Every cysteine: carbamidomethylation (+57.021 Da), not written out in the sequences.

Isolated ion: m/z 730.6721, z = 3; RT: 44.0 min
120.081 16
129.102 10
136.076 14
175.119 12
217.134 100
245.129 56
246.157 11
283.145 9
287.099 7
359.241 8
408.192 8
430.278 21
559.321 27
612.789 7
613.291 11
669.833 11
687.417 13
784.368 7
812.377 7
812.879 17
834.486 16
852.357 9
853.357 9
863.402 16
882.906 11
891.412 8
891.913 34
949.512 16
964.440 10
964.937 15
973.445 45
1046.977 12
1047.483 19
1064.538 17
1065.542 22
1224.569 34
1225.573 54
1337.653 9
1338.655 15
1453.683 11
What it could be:
1) PFYGTGDDICDDFKEALAR (90%)
Modified residues: only the fixed ones
Explained intensity: 67%
Termini: one end was not made by the enzyme
Marked peaks: 120.081 immonium F, 136.076 immonium Y, 175.119 y1, 217.134 a2, 245.129 b2, 246.157 y2, 359.241 y3, 408.192 b3, 430.278 y4, 559.321 y5, 612.789 y10(2+), 687.417 y6, 834.486 y7, 882.906 y16-H2O(2+), 949.512 y8, 973.445 y17(2+), 1046.977 y18(2+), 1047.483 y18(2+)+i, 1064.538 y9, 1065.542 y9+i, 1224.569 y10, 1337.653 y11, 1338.655 y11+i

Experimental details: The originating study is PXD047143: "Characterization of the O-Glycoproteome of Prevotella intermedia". The sample was taken from Prevotella intermedia ATCC 25611 = DSM 20706. Proteolysis: trypsin. Instrument for these spectra: Orbitrap Fusion Lumos.